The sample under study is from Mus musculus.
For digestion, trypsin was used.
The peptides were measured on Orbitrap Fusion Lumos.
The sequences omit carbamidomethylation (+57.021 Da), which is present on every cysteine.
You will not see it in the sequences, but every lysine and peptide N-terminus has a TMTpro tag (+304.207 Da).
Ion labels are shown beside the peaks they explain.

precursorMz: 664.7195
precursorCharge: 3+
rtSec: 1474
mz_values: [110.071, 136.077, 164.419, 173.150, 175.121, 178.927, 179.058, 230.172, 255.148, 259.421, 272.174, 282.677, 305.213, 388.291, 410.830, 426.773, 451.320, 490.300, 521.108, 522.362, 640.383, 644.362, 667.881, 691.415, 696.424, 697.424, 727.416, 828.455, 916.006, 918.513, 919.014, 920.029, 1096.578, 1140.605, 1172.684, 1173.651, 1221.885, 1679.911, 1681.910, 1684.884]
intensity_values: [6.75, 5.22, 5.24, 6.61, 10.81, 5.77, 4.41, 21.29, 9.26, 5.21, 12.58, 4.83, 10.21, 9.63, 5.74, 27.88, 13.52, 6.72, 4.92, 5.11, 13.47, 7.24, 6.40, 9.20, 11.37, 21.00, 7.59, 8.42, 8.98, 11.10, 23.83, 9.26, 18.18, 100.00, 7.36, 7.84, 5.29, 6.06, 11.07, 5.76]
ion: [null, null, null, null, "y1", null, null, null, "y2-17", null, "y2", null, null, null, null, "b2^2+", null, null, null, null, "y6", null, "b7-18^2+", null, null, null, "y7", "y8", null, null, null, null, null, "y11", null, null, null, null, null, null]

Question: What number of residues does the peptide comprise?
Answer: 13 amino acid residues.

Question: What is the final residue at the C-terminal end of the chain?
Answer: The residue is arginine (R).

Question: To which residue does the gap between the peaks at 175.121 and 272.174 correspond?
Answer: Observed difference: 97.053. Matching residue: proline (P). Residue mass: 97.053.

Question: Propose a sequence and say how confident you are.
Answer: KDPSQTSPLGTPR
Probability correct: 0.99

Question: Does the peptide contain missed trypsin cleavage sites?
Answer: 1 in total, after K1.

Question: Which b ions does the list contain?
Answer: b2.

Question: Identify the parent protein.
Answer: Pleckstrin homology domain-containing family A member 6 (Plekha6, Q7TQG1), residues 858 to 870.